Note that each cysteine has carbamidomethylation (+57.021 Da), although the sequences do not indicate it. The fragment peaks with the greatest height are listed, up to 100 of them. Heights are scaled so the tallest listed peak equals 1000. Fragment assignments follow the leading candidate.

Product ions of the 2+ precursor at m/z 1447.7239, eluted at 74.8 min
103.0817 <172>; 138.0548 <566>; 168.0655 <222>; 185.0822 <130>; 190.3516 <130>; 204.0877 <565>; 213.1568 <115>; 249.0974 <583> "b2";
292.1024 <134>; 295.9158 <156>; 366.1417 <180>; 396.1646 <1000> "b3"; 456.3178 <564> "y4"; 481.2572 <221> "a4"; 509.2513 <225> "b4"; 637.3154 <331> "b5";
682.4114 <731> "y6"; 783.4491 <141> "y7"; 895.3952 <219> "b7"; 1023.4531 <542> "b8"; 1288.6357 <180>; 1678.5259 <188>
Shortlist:
1) (-17.03)-QHFIQEEQILEIDCTMLTPEPVLK - 90%
Theoretical neutral mass: 2893.4242 Da | Precursor mass error: +3.1 ppm | Explained intensity: 62% | Backbone bonds with an ion: 9 of 23 | Protein: Glycine--tRNA ligase (GARS1, P41250) | Location: 167-190 | Observed mass: 2893.433 Da | Order not shown by the fragments: Q1-H2, I9-L17, P19-E20, P21-K24

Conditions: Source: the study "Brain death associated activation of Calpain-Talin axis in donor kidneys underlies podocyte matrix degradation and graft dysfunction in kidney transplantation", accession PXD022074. The sample comes from Homo sapiens. The sample: run type: fraction series; material: kidney cortex biopsy, pooled; fraction: gel slice 10. Peptides were generated by digestion with trypsin. The instrument used was Q Exactive HF.